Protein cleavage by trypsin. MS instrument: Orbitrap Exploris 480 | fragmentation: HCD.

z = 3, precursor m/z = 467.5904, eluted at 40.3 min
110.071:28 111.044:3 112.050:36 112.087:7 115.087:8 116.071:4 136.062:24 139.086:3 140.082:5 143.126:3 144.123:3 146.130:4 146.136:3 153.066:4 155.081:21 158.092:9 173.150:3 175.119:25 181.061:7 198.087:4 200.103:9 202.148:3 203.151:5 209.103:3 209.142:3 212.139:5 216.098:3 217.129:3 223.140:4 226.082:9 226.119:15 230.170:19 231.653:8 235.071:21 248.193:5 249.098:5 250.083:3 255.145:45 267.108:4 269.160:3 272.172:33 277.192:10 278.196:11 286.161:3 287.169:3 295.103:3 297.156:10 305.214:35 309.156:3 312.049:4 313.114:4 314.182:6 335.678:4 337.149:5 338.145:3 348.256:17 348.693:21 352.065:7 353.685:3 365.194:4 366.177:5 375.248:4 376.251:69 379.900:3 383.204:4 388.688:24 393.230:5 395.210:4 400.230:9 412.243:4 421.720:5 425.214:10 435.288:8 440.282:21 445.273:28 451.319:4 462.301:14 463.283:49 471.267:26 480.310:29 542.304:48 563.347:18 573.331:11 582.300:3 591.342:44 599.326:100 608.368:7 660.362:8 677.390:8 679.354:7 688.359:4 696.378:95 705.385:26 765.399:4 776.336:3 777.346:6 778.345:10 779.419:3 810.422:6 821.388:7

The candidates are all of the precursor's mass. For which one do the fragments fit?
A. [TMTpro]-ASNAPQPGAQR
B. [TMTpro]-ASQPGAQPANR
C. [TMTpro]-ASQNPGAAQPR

The answer is C. Number of matched b and y ions: 3 for A, 5 for B and 13 for C.

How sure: 99%
Peak assignments:
immonium R-NH3: 112.087
internal PG: 155.081
y1-NH3: 158.092
y1: 175.119
internal SQ-H2O: 198.087
internal AQ: 200.103
internal SQ: 216.098
internal QP: 226.119
y2-NH3: 255.145
y2: 272.172
internal AQP: 297.156
cleaved tag: 305.214
a1: 348.256
y7²⁺: 348.693
b1: 376.251
y3-NH3: 383.204
y3: 400.230
internal PGAAQ: 425.214
a2: 435.288
b2-H2O: 445.273
b2: 463.283
y4: 471.267
y5: 542.304
a3: 563.347
b3-H2O: 573.331
y6-NH3: 582.300
b3: 591.342
y6: 599.326
a4: 677.390
y7-NH3: 679.354
b4-NH3: 688.359
y7: 696.378
b4: 705.385
y8: 810.422